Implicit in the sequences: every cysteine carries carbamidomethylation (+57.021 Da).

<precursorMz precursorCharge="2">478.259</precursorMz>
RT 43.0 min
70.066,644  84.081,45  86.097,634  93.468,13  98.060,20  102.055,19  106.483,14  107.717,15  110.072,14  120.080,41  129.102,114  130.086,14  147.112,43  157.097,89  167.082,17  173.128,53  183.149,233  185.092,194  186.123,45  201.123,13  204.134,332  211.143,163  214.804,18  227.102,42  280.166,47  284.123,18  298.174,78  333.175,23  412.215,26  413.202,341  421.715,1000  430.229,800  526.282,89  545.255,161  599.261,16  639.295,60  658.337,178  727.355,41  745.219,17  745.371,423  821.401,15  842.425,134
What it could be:
- LPSLDPEGK	0.99
Mods: none | Molecular formula: C42H70N10O15 | Monoisotopic mass: 954.5022 Da | Cleavages seen: 8 of 8 | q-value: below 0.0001 | Precursor neutral mass: 954.503 Da | Residues whose order the peaks leave open: none
Labelled peaks:
70.066 Imm-P
84.081 Imm-K-NH3
86.097 Imm-L/I
102.055 Imm-E
129.102 y1-H2O
130.086 y1-NH3
147.112 y1
157.097 int. PS-CO
167.082 int. PS-H2O
173.128 int. SL-CO
183.149 a2
185.092 int. PS
186.123 y2-H2O
201.123 int. SL
204.134 y2
211.143 b2
227.102 int. PE
280.166 b3-H2O
284.123 int. PEG
298.174 b3
333.175 y3
412.215 y4-H2O
413.202 y4-NH3
421.715 y8(2+)
430.229 y4
526.282 b5
545.255 y5
639.295 int. PSLDPE
658.337 y6
727.355 y7-H2O
745.371 y7
842.425 y8

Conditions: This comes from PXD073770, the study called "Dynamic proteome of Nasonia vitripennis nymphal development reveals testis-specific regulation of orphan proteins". Sample origin: Nasonia vitripennis. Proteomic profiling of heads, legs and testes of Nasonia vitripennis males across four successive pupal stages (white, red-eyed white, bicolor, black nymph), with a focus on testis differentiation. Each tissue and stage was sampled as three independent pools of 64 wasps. Digestion protease: trypsin. Acquired on Q Exactive HF.